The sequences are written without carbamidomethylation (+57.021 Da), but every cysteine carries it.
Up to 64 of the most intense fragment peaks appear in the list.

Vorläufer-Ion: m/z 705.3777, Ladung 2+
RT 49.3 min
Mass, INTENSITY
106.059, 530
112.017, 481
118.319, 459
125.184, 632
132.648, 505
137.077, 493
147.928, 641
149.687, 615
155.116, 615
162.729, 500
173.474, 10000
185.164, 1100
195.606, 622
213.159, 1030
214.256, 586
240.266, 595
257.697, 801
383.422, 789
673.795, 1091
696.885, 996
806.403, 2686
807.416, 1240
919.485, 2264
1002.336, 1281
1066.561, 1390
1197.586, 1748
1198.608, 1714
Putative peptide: LVMFLTDSNTIR
Estimated confidence: very likely, 90%
Monoisotopic mass: 1408.7384 Da
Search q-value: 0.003
Protein: Lysine--tRNA ligase (krs1, B6JVS2)
Residues: 557-568
Order not shown by the fragments: L1-V2, T6-R12
Assignments: [(185.16, "a2"), (213.16, "b2"), (806.40, "y7"), (919.49, "y8"), (1066.56, "y9"), (1197.59, "y10")]

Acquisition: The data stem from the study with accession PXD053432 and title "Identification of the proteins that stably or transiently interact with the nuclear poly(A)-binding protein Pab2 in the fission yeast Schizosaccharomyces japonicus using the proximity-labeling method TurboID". Organism(s): Schizosaccharomyces japonicus. The peptides result from digestion with trypsin. The mass spectrometer used was Orbitrap Fusion, with HCD as the fragmentation method.